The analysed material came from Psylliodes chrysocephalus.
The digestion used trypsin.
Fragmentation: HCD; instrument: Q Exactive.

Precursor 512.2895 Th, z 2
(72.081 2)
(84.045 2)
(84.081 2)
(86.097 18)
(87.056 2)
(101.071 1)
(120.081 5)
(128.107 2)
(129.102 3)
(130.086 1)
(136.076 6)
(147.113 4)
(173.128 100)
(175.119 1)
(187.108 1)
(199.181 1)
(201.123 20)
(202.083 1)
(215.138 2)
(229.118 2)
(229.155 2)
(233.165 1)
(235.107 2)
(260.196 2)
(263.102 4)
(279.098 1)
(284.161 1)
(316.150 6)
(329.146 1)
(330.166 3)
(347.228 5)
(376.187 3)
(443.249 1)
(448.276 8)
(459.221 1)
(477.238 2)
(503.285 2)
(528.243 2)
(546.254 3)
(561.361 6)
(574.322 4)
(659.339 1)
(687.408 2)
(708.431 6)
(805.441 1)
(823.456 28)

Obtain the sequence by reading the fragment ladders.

The precursor ion (m/z 512.2895, charge 2+) has a neutral mass of 1022.564 Da.

y series | from C-terminus | start H2O + H+ (19.018):
y1 147.113: +128.095 = K
y2 260.196: +113.083 = L/I
y3 347.228: +87.032 = S
y4 448.276: +101.048 = T
y5 561.361: +113.085 = L/I
y6 708.431: +147.070 = F
y7 823.456: +115.025 = D
What is left from the last y ion to MH+: 200.12 = a gap consistent with L/I + S, or T + V

b series read N-terminus first; origin at a proton (1.007):
b2 201.123: +200.116 = a gap consistent with L/I + S, or T + V
b3 316.150: +115.027 = D

These singly charged ions give only part of the sequence: [200.116]DFLTSLK. Read L as L or I.

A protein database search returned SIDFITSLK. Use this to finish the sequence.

200.116: SI, 200.116 by calculation
Its calculated mass is 1022.565 Da, and the precursor gives 1022.564.

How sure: 99%
Annotated peaks:
* 84.081 = imm K-17
* 86.097 = imm L/I
* 120.081 = imm F
* 129.102 = y1-18
* 130.086 = y1-17
* 147.113 = y1
* 173.128 = a2
* 201.123 = b2
* 215.138 = internal IT
* 229.118 = internal ID
* 235.107 = internal DF-28
* 260.196 = y2
* 263.102 = internal DF
* 316.150 = b3
* 347.228 = y3
* 376.187 = internal IDF
* 448.276 = y4
* 477.238 = internal DFIT
* 503.285 = prec-18(2+)
* 561.361 = y5
* 659.339 = b6-18
* 708.431 = y6
* 805.441 = y7-18
* 823.456 = y7